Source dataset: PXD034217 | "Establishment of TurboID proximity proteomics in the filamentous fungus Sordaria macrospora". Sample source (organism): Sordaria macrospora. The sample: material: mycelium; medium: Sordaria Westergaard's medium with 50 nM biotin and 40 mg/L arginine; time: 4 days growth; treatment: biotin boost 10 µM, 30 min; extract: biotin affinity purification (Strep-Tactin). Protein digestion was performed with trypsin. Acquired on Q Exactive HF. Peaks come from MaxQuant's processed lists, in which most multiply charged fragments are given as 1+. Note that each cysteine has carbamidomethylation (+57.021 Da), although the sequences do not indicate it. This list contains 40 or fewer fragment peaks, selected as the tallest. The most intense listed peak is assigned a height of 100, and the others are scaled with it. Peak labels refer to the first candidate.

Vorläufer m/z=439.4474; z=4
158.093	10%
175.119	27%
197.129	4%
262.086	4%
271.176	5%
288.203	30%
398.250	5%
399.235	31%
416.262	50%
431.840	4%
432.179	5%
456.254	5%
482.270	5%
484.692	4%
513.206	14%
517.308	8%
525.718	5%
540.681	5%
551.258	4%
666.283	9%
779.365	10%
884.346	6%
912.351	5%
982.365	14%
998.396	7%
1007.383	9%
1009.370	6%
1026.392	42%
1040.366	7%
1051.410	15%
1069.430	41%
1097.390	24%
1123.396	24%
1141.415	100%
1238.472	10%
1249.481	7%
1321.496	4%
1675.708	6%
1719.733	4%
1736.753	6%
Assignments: 158.093 = y1-NH3 | 175.119 = y1 | 262.086 = b2 | 271.176 = y2-NH3 | 288.203 = y2 | 398.250 = y3-H2O | 399.235 = y3-NH3 | 416.262 = y3 | 517.308 = y4 | 884.346 = a7 | 912.351 = b7 | 998.396 = a8 | 1009.370 = b8-NH3 | 1026.392 = b8 | 1123.396 = b9-H2O | 1141.415 = b9 | 1238.472 = b10 | 1321.496 = b11-H2O
Peptide matches: {"TCLLEQENDPTQLR with a calcium ion in place of two protons (+37.947 Da); the site is not settled": 0.90}
Source protein: Biotin carboxylase (SMACR_09567, A0A8S8ZG96) | Species: Sordaria macrospora | Measured neutral mass: 1753.760 Da